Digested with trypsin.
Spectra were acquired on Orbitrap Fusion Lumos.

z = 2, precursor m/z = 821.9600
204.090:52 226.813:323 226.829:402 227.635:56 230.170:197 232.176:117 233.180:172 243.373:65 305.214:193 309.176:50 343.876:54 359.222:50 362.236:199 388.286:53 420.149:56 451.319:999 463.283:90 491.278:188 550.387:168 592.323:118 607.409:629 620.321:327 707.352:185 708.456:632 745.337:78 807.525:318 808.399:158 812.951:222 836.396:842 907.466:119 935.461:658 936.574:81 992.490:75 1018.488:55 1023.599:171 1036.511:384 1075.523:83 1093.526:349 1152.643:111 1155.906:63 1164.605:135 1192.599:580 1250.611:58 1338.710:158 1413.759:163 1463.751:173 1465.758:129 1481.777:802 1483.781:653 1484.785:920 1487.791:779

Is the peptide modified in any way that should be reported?
Yes. Modification list: a TMTpro tag on the N-terminus, deamidation on Q2 and a TMTpro tag on K10.

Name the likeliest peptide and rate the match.
(+304.21)-GQ(+0.98)ESEVTGVK(+304.21)
Reliability: near certain
Runners-up: none

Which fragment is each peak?
| m/z | ion |
|---|---|
| 451.319 | y1 |
| 836.396 | b5 |
| 935.461 | b6 |
| 708.456 | y4 |
| 607.409 | y3 |
| 1192.599 | b9 |
| 1036.511 | b7 |
| 1093.526 | b8 |
| 620.321 | b3 |
| 807.525 | y5 |
| 812.951 | precursor-H2O++ |
| 362.236 | b1 |
| 305.214 | whole tag |
| 491.278 | b2 |
| 707.352 | b4 |
| 1023.599 | y7 |
| 550.387 | y2 |
| 808.399 | a5 |
| 1164.605 | a9 |
| 907.466 | a6 |
| 592.323 | a3 |
| 1152.643 | y8 |
| 463.283 | a2 |
| 1075.523 | b8-H2O |
| 936.574 | y6 |

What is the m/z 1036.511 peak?
m/z 1036.511 is labelled b7, which refers to the first 7 residues (GQESEVT), charge 1+.